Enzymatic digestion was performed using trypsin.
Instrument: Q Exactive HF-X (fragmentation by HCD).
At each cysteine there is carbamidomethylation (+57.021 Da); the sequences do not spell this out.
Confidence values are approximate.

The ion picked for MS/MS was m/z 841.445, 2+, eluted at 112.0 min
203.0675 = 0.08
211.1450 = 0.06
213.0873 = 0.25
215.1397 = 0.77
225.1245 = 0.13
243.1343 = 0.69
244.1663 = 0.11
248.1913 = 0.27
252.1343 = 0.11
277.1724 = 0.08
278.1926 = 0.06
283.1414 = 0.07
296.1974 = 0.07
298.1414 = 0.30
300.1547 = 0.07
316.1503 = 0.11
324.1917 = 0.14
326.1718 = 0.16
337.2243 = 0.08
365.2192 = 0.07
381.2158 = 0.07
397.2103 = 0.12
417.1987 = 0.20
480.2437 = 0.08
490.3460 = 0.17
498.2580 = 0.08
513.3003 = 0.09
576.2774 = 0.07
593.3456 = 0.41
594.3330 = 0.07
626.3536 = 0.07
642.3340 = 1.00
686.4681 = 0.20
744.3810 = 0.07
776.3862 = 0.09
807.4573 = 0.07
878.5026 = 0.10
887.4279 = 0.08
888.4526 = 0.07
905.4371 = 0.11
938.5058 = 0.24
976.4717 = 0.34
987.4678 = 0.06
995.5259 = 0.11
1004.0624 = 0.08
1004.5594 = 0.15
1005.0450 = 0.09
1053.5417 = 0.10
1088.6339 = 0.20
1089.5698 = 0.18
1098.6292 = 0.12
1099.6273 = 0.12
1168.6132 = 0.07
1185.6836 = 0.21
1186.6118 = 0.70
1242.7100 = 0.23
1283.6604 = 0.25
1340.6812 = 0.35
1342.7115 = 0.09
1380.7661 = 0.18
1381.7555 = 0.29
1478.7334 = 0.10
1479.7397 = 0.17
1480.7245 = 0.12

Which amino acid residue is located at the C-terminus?
The residue is lysine (K).

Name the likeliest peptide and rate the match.
ELVGPPLAETVFT[Phospho]PK[Label:2H(4)], 0.98

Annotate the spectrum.
642.3340: y11(2+) | 215.1397: a2 | 1186.6118: y10 | 243.1343: b2 | 593.3456: y11-98(2+) | 1340.6812: y12 | 976.4717: y8 | 248.1913: y2 | 1283.6604: y11 | 1242.7100: y12-98 | 1185.6836: y11-98 | 1088.6339: y10-98 | 324.1917: b3-18 | 225.1245: b2-18 | 252.1343: internal GPP | 905.4371: y7 | 878.5026: y8-98 | 776.3862: y6 | 887.4279: y7-18 | 365.2192: internal GPPL | 807.4573: y7-98 | 381.2158: b4-18 | 576.2774: y4 | 211.1450: internal PL

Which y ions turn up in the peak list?
y2, y4, y6, y7, y8, y10, y11 and y12.